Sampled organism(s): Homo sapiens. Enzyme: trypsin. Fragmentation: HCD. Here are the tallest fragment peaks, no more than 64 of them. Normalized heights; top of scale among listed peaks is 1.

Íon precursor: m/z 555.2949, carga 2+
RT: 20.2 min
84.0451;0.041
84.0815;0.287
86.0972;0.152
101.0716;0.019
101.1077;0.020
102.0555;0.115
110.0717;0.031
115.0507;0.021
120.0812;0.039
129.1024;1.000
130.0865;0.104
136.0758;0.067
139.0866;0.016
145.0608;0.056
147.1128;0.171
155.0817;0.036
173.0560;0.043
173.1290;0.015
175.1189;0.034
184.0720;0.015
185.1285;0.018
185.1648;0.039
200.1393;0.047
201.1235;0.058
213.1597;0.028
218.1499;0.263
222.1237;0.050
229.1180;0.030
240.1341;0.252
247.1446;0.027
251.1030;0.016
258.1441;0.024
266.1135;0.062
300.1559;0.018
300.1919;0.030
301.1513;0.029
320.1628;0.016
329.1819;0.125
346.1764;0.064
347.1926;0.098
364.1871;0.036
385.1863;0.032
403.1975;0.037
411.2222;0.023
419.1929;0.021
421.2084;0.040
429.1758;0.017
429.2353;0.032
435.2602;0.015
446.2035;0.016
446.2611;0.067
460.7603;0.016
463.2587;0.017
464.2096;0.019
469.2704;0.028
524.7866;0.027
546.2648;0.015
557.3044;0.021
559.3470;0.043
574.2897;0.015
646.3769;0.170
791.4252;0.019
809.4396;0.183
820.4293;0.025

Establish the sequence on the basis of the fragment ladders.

With m/z 555.2949 and charge 2+, the precursor has a neutral mass of 1108.575 Da.

y series, reading in from the C-terminus, initial value water plus a proton (19.018):
y1 147.1128: +128.0950 = K
y2 218.1499: +71.0371 = A
y3 347.1926: +129.0427 = E
y4 446.2611: +99.0685 = V
y5 559.3470: +113.0859 = L/I
y6 646.3769: +87.0299 = S
y7 809.4396: +163.0627 = Y
Last y ion to MH+: 300.14 = an open gap

Starting from a proton (1.007), the b series reads from the N-terminus:
b? 173.0560: +172.0487 = a gap that may be D + G (this step gives no order)
b? 301.1513: +128.0953 = K
b? 464.2096: +163.0583 = Y

These singly charged ions give only part of the sequence: [gap 172.0487]KYSLVEAK. Read L as L or I.

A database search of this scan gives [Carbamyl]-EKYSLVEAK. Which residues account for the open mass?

Gap 172.0487 -> [Carbamyl]-E (172.048)
Total: 1108.576 Da calculated, 1108.575 Da from the precursor.

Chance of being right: 0.99
Explained peaks: y1 +K 147.1128, y2 +A 218.1499, y3 +E 347.1926, y4 +V 446.2611, y5 +L 559.3470, y6 +S 646.3769, y7 +Y 809.4396, y8++ +K 469.2704, b1 +[Carbamyl]-E 173.0560, b2 +K 301.1513, b3 +Y 464.2096, y1-H2O 129.1024, y1-NH3 130.0865, y2-H2O 200.1393, y2-NH3 201.1235, y3-H2O 329.1819, y4-NH3 429.2353, y7-H2O 791.4252, y8-NH3++ 460.7603, b3-H2O 446.2035, a1 145.0608, int. VEA 300.1559, int. SLV 300.1919, int. YSL-H2O 346.1764, int. YSL 364.1871, int. YSLV 463.2587, Imm-E-H2O 84.0451, Imm-K-NH3 84.0815, Imm-L/I 86.0972, Imm-K 101.1077, Imm-E 102.0555, Imm-Y 136.0758